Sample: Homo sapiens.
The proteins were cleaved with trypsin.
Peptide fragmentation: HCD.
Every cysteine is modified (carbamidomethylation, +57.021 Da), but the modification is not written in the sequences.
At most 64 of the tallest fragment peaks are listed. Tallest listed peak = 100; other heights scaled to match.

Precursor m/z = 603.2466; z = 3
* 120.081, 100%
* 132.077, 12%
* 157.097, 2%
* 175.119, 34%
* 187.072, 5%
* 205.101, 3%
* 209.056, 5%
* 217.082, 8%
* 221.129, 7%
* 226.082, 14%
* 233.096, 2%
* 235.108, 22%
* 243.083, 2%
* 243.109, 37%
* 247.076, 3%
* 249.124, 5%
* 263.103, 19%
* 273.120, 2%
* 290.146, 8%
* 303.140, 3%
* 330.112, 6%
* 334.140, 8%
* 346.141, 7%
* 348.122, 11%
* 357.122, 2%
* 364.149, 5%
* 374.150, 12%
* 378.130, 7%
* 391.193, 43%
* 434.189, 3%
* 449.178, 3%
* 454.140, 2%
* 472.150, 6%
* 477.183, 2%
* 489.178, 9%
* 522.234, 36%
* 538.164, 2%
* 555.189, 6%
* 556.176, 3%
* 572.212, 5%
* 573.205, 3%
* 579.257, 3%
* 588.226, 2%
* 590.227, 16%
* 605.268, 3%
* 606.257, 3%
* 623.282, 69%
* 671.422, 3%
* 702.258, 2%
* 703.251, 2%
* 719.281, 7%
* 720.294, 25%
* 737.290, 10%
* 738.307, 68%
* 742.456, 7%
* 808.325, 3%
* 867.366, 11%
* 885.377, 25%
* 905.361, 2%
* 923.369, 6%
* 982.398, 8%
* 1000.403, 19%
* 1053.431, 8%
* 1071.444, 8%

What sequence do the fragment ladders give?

Charge 3+ and m/z 603.2466 put the neutral mass of the precursor at 1806.718 Da.

Reading from the C-terminal end, the y series starts at water plus a proton (19.018):
y1 175.119: +156.101 = R
y2 290.146: +115.027 = D
y3 391.193: +101.047 = T
y4 522.234: +131.041 = M
y5 623.282: +101.048 = T
y6 738.307: +115.025 = D
y7 885.377: +147.070 = F
y8 1000.403: +115.026 = D
y9 1071.444: +71.041 = A
The last y ion falls 736.28 short of MH+, which corresponds to residues not identified by this step

The b series is read from the N-terminus and starts from a proton (1.007):
b2 243.109: +242.102 = a mass that would fit N + Q
b3 374.150: +131.041 = M
b4 489.178: +115.028 = D
b5 590.227: +101.049 = T
b6 737.290: +147.063 = F
b7 808.325: +71.035 = A

Putting the steps together: {242.102}MDTFADFDTMTDR. This is not a full sequence.

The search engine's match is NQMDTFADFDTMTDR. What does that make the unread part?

Gap 242.102 -> NQ (242.102)
Calculated mass 1806.719 Da; observed 1806.718 Da.

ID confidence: confident
Matched peaks: 120.081 Imm-F, 175.119 y1, 187.072 AD internal, 205.101 TM-CO internal, 217.082 DT internal, 221.129 TF-CO internal, 226.082 b2-NH3, 233.096 TM internal, 235.108 DF-CO internal, 243.109 b2, 247.076 MD internal, 249.124 TF internal, 263.103 DF internal, 273.120 y2-NH3, 290.146 y2, 303.140 y5-H2O++, 330.112 MDT-H2O internal, 334.140 FAD internal, 346.141 DTF-H2O internal, 348.122 MDT internal, 357.122 b3-NH3, 364.149 DTF internal, 374.150 b3, 378.130 DFD internal, 391.193 y3, 434.189 y7-H2O++, 472.150 b4-NH3, 489.178 b4, 522.234 y4, 572.212 b5-H2O, 590.227 b5, 605.268 y5-H2O, 606.257 y5-NH3, 623.282 y5, 719.281 b6-H2O, 720.294 y6-H2O, 737.290 b6, 738.307 y6, 808.325 b7, 867.366 y7-H2O, 885.377 y7, 982.398 y8-H2O, 1000.403 y8, 1053.431 y9-H2O, 1071.444 y9